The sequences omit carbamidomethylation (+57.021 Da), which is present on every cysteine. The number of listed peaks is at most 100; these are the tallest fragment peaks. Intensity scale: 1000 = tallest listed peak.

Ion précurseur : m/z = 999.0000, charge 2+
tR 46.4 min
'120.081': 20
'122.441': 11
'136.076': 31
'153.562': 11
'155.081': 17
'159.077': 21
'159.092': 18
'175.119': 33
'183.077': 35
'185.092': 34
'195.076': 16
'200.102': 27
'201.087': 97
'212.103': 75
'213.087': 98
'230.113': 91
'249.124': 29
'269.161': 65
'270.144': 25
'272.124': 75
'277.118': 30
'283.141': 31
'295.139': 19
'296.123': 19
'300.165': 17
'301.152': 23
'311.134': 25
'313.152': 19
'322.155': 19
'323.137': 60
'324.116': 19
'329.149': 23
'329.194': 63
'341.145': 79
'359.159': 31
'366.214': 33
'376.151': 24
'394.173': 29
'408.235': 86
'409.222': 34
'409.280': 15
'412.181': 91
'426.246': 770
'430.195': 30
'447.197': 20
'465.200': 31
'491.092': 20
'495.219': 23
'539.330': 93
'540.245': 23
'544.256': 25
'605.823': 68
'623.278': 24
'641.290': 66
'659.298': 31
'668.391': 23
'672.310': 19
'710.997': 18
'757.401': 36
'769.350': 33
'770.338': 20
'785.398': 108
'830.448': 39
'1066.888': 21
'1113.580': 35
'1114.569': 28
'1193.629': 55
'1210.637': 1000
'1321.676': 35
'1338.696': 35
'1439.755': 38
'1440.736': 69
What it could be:
- SAAEAQTQPPWYQLPPGR (confidence 99%)
PTMs: none
Calculated monoisotopic mass: 1995.9803 Da
Cleavages seen: 13 of 17
Measured neutral mass: 1995.985 Da
Residues the ladder does not order: S1-A2, P10-W11, Y12-Q13, P16-G17
Annotated peaks: Y immonium (136.076) | int(PG) (155.081) | b(2) (159.077) | W immonium (159.092) | y(1) (175.119) | int(AE-H2O) (183.077) | int(AQ) (200.102) | int(AE) (201.087) | b(3)-H2O (212.103) | b(3) (230.113) | int(AAE) (272.124) | int(AQT-H2O) (283.141) | int(AQT) (301.152) | y(3) (329.194) | b(4)-H2O (341.145) | b(4) (359.159) | y(4)-H2O (408.235) | y(4)-NH3 (409.222) | b(5)-H2O (412.181) | y(4) (426.246) | b(5) (430.195) | y(5) (539.330) | b(6)-H2O (540.245) | int(PPWY) (544.256) | y(10)^2 (605.823) | b(7)-H2O (641.290) | b(7) (659.298) | int(PPWYQ) (672.310) | b(8)-H2O (769.350) | b(8)-NH3 (770.338) | int(PPWYQL) (785.398) | y(7) (830.448) | y(9) (1113.580) | y(10) (1210.637) | y(11)-NH3 (1321.676) | y(11) (1338.696) | y(12) (1439.755)

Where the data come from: Source species: Homo sapiens. Spectra were acquired by HCD fragmentation.